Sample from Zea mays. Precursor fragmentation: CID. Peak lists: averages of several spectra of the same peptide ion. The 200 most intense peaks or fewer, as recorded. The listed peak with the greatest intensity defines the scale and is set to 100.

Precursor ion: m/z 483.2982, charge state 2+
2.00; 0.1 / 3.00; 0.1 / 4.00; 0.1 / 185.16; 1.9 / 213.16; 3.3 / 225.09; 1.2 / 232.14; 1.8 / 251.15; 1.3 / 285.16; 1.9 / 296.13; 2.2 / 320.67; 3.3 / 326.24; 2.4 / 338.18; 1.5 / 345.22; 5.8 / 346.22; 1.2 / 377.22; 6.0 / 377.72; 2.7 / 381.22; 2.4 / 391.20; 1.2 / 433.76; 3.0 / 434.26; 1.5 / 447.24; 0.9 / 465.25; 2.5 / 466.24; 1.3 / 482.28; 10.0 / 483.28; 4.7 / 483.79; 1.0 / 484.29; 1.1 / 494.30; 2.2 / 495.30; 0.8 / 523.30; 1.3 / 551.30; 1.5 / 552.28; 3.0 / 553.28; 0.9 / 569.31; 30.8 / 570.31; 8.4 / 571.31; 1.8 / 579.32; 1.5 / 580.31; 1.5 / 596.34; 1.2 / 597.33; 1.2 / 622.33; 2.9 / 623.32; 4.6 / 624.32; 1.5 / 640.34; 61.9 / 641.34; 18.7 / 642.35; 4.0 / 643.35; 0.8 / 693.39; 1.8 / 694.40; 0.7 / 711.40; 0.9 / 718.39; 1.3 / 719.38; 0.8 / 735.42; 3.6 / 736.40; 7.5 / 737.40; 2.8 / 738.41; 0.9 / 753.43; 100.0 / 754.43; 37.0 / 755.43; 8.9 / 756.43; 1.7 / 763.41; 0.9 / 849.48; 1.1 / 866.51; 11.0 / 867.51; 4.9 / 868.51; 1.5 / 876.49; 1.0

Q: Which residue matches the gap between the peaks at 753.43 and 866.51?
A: A difference of 113.08 is observed; it matches leucine or isoleucine (L/I), residue mass 113.08.

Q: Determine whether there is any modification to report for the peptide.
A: Nope.

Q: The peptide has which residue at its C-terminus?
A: Arginine (R).

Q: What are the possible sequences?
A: VILASHLGR
Confidence in the match: 99%

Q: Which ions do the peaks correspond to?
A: y7 at 753.43; y6 at 640.34; y7 13C at 754.43; y5 at 569.31; y6 13C at 641.34; y8 at 866.51; y7 13C2 at 755.43; y5 13C at 570.31; y7-NH3 at 736.40; y7++ at 377.22; y3 at 345.22; y8 13C at 867.51; precursor++ at 483.28; y6-NH3 at 623.32; y6 13C2 at 642.35; y7-H2O at 735.42; b2 at 213.16; y6++ at 320.67; y8++ at 433.76; y5-NH3 at 552.28; y6-H2O at 622.33; y7-NH3 13C at 737.40; y7++ 13C at 377.72; y4-NH3 at 465.25; b3 at 326.24; int(ASH) at 296.13; a2 at 185.16; y5++ at 285.16; y5 13C2 at 571.31; y2 at 232.14; y7 13C3 at 756.43; int(SHL) at 338.18; y6-NH3 13C at 624.32; y8 13C2 at 868.51; y5-H2O at 551.30; y8++ 13C at 434.26; int(HL) at 251.15; int(SH) at 225.09; y3 13C at 346.22; y8-NH3 at 849.48; precursor++ 13C2 at 484.29; precursor++ 13C at 483.79; y5-NH3 13C at 553.28; y7-NH3 13C2 at 738.41; y6 13C3 at 643.35

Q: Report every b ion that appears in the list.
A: b2 and b3.

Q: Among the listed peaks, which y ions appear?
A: y2, y3, y5, y6, y7 and y8.